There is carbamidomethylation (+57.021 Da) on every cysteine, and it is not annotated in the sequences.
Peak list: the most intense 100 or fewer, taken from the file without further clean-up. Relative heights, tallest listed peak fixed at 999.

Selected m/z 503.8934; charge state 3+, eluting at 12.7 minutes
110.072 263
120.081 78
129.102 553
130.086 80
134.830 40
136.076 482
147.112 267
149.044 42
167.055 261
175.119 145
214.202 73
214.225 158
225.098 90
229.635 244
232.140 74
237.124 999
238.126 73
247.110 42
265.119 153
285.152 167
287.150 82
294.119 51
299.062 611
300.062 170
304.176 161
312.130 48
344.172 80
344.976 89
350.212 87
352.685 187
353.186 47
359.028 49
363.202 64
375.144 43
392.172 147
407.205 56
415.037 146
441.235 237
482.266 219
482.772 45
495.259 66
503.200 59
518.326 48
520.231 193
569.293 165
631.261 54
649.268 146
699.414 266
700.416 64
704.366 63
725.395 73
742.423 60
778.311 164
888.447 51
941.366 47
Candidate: FRHQYEEQCGR 99%
Chemical formula: C63H92N22O20S
Monoisotopic mass: 1508.6579 Da
Matched intensity: 31%
Source protein: Mitochondrial fission 1 protein (DPMN_132413, A0A9D4FW26)
Position in protein: 17-27
Organism: Dreissena polymorpha
Neutral mass: 1508.658 Da
Peak labels:
110.07,imm. H
120.08,imm. F
136.08,imm. Y
175.12,y1
232.14,y2
285.15,b4++
287.15,b2-NH3
304.18,b2
375.14,y3-NH3
392.17,y3
441.24,b3
520.23,y4
569.29,b4
631.26,y5-H2O
649.27,y5
778.31,y6
941.37,y7

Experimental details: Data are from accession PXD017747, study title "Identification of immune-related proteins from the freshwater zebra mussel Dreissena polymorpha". The sample was obtained from Dreissena polymorpha. Digestion was done with trypsin. Instrument of acquisition: Q Exactive HF.